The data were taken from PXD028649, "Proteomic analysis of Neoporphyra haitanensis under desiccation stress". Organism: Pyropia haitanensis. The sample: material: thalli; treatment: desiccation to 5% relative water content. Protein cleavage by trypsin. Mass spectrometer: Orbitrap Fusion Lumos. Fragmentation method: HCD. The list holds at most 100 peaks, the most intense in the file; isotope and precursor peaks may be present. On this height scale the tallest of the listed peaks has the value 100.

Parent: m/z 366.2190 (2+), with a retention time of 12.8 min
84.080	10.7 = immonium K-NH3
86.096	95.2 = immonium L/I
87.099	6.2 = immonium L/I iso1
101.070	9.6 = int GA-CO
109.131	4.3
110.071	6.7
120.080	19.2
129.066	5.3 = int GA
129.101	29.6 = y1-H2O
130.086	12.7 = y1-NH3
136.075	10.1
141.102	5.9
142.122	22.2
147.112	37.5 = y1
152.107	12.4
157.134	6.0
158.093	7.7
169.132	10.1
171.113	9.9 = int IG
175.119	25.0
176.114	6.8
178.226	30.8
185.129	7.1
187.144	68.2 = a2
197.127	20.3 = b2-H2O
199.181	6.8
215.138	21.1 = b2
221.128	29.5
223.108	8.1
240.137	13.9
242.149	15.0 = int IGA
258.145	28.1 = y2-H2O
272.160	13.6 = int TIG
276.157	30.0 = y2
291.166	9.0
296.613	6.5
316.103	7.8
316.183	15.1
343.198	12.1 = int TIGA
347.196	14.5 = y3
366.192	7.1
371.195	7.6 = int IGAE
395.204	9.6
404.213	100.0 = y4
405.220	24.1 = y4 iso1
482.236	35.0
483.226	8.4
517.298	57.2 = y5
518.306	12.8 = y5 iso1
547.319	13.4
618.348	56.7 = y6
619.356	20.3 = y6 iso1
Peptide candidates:
1. LTIGAEK (99%)
Mass error: +1.3 ppm
Explained intensity: 68%
Protein: Uncharacterized protein (I4F81_001363, A0ACC3BMM8)